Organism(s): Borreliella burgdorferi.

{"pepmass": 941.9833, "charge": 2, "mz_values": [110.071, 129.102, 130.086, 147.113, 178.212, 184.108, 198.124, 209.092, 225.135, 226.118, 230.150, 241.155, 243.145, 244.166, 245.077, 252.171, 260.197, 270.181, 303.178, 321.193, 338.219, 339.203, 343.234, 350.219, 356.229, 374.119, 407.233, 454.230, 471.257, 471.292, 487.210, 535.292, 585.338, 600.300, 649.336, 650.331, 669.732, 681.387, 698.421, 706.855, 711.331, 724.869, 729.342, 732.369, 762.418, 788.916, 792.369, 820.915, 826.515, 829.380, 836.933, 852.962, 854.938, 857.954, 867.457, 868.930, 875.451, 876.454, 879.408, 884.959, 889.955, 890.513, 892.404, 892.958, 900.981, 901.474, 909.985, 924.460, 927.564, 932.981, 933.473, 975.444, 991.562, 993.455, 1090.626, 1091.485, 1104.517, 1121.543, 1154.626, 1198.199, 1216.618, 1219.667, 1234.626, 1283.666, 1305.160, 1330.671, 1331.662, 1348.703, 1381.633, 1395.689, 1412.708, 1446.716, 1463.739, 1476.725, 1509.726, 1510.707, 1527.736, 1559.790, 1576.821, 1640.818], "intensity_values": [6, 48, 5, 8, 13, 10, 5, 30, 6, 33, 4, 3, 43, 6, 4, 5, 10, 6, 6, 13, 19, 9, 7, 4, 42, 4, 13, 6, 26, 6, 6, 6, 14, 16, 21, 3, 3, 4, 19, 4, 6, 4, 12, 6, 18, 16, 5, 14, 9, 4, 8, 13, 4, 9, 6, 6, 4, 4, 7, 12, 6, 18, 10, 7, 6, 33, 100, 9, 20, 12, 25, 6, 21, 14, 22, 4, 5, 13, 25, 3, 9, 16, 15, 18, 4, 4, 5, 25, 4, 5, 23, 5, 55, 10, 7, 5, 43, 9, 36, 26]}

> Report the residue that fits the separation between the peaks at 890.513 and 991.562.
The gap amounts to 101.049; the matching residue is threonine (T) at residue mass 101.048.

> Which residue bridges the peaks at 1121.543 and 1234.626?
It works out to 113.083, which fits leucine or isoleucine (L/I) (residue mass 113.084).

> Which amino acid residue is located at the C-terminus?
Lysine, symbol K.

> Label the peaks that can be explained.
y1 147.113
y2 260.197
y3 407.233
y4 535.292
y5 649.336
y6 762.418
y7 890.513
y8 991.562
y9 1154.626
y10 1283.666
y11 1412.708
y11(2+) 706.855
y12 1527.736
y13 1640.818
y13(2+) 820.915
y14(2+) 884.959
b2 243.145
b3 356.229
b4 471.257
b5 600.300
b6 729.342
b7 892.404
b8 993.455
b9 1121.543
b10 1234.626
b12 1476.725
b14(2+) 868.930
y1-H2O 129.102
y1-NH3 130.086
y3-CH4SO 343.234
y4-CH4SO 471.292
y5-CH4SO 585.338
y6-CH4SO 698.421
y7-CH4SO 826.515
y8-CH4SO 927.564
y9-CH4SO 1090.626
y10-CH4SO 1219.667
y11-CH4SO 1348.703
y11-NH3 1395.689
y12-CH4SO 1463.739
y12-H2O 1509.726
y12-NH3 1510.707
y13-CH4SO 1576.821
y13-CH4SO(2+) 788.916
y14-CH4SO(2+) 852.962
y14-NH3(2+) 876.454
b2-H2O 225.135
b2-NH3 226.118
b3-H2O 338.219
b3-NH3 339.203
b4-NH3 454.230
b6-H2O 711.331
b8-H2O 975.444
b9-NH3 1104.517
b10-H2O 1216.618
b11-H2O 1330.671
b13-CH4SO 1559.790
p-CH4SO(2+) 909.985
p-H2O(2+) 932.981
p-NH3(2+) 933.473
internal-TK 230.150
internal-DE 245.077
internal-DEE 374.119
internal-LDEE 487.210
y5 iso1 650.331
b11-H2O iso1 1331.662

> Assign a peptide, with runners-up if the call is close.
NKLDEEYTKLNQM[Oxidation]LK, probability 0.99